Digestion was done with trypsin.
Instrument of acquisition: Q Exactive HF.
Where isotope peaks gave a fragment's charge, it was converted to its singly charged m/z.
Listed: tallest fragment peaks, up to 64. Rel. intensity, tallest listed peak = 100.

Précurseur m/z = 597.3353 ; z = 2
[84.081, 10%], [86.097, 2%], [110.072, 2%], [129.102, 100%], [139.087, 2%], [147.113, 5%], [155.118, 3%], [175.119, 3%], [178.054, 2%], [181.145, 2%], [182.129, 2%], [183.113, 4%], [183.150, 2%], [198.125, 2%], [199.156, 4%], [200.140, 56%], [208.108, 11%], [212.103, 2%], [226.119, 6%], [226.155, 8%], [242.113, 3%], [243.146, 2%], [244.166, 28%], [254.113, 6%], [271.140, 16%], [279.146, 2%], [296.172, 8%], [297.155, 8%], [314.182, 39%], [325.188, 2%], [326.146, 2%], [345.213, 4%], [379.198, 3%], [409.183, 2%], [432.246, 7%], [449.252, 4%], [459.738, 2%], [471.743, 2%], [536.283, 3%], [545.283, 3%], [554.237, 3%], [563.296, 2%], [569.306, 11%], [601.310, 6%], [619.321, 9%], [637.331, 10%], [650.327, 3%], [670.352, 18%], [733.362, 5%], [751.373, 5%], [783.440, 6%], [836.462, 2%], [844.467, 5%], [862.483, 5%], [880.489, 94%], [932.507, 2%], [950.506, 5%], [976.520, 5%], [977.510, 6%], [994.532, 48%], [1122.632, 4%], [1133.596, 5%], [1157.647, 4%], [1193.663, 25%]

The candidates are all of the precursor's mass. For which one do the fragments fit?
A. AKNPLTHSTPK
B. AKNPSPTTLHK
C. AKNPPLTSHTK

Result: A, AKNPLTHSTPK. The b and y ion matches total 13 for A, 7 for B and 7 for C.

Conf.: almost certain, 99%
Interpreted peaks: [(129.102, "y_1-18"), (880.489, "y_8"), (200.140, "b_2"), (994.532, "y_9"), (314.182, "b_3"), (244.166, "y_2"), (1193.663, "p"), (670.352, "y_6"), (569.306, "y_5"), (637.331, "int PLTHST"), (84.081, "K-17 immonium"), (297.155, "b_3-17"), (226.155, "y_2-18"), (296.172, "b_3-18"), (432.246, "y_4"), (977.510, "y_9-17"), (783.440, "y_7"), (862.483, "y_8-18"), (950.506, "b_9"), (147.113, "y_1"), (976.520, "y_9-18"), (345.213, "y_3"), (183.113, "b_2-17"), (1122.632, "y_10"), (449.252, "int PLTH"), (536.283, "int PLTHS"), (325.188, "int NPL"), (110.072, "H immonium"), (212.103, "int NP"), (182.129, "b_2-18"), (86.097, "L/I immonium"), (243.146, "int KN"), (326.146, "int THS")]